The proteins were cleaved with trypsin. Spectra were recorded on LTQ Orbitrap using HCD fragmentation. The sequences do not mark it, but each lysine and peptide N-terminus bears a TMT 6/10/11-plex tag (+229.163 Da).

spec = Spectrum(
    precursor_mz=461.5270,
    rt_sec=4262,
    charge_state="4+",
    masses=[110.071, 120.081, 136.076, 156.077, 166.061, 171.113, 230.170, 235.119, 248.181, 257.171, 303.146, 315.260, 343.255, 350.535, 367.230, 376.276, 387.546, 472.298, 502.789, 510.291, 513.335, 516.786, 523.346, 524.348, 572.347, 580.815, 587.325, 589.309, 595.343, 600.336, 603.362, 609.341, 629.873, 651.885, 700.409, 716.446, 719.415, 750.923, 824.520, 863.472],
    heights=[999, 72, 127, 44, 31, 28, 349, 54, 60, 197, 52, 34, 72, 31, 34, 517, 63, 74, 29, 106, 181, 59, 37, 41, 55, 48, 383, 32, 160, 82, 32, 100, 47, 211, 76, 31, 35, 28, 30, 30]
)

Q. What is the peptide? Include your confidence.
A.
1. LEDIYRPTIHK (prob. 0.99)

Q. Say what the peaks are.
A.
  376.276 y1
  513.335 y2
  257.171 y2++
  824.520 y5
  572.347 y7++
  750.923 y10++
  343.255 b1
  472.298 b2
  587.325 b3
  700.409 b4
  863.472 b5
  510.291 b6++
  609.341 b8++
  600.336 b8-H2O++
  315.260 a1
  110.071 H immonium
  136.076 Y immonium
  230.170 intact tag

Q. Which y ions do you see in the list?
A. y1, y2, y5, y7 and y10.